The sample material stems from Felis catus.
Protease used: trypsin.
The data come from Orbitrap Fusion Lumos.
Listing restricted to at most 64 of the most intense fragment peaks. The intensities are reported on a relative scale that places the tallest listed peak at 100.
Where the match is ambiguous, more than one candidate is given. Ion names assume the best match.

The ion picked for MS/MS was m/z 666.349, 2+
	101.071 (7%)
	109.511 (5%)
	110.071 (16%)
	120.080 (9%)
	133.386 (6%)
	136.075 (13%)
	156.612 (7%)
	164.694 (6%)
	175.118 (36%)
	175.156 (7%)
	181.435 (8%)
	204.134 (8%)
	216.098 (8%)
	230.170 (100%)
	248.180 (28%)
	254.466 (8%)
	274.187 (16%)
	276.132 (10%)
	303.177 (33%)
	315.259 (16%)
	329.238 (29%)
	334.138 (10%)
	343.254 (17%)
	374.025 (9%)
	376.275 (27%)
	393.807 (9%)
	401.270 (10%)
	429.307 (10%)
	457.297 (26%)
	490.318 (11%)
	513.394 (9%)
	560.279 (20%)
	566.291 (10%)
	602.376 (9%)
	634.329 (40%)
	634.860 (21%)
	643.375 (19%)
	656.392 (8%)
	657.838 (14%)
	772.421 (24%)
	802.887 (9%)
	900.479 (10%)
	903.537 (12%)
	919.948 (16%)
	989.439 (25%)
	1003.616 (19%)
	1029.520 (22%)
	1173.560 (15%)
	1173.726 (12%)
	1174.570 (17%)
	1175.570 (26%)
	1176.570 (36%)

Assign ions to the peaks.
101.071  imm Q
175.118  y1
230.170  cleaved tag
303.177  y2
315.259  a1
343.254  b1
457.297  b2
560.279  y4
643.375  b3
657.838  parent-NH3 2+
772.421  b4
900.479  b5
989.439  y7
1029.520  b6

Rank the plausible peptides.
(+229.16)-LNWEQEQR
Assignment confidence: very strong

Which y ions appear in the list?
y1, y2, y4 and y7.

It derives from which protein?
Golgin subfamily A conserved domain-containing protein (A0ABI8ADE8), residues 519 to 526; the same sequence is also encoded elsewhere (other genes: 4).

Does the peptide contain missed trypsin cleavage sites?
The peptide contains none.

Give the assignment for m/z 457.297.
The ion observed at m/z 457.297 is b2. It represents the first 2 residues (LN), charge 1+.